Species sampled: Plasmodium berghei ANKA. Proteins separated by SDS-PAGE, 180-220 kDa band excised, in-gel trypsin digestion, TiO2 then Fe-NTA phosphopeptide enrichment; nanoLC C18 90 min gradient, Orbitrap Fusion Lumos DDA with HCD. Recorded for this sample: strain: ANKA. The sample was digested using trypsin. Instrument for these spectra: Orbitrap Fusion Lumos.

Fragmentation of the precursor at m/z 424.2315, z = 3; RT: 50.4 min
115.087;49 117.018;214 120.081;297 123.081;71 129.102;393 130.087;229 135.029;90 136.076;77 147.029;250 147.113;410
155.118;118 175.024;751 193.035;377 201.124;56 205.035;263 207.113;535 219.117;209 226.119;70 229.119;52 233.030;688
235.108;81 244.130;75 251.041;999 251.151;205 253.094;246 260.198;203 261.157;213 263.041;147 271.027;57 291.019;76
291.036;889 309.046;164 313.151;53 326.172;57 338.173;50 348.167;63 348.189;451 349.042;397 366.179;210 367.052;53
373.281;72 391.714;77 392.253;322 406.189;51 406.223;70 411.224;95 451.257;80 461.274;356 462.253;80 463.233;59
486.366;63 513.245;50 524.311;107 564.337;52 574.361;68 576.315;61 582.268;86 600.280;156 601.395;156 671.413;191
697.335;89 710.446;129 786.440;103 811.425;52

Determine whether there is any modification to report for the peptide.
Negative.

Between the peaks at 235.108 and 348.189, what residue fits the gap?
Taking the difference yields 113.081, in agreement with leucine or isoleucine (L/I), residue mass 113.084.

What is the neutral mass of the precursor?
M = (m/z − 1.00728) × 3 = 1269.673 Da.

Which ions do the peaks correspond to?
- 147.113: y1
- 261.157: y2
- 461.274: y4
- 574.361: y5
- 671.413: y6
- 786.440: y7
- 235.108: b2
- 348.189: b3
- 600.280: b5
- 697.335: b6
- 462.253: b8++
- 129.102: y1-H2O
- 130.087: y1-NH3
- 244.130: y2-NH3
- 582.268: b5-H2O
- 207.113: a2
- 326.172: DPL internal
- 366.179: IHD internal
- 463.233: IHDP internal
- 513.245: FIHD internal
- 120.081: immonium F

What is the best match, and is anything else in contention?
1. SFIHDPLISNK (confidence 0.99)

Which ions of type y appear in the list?
y1, y2, y4, y5, y6 and y7.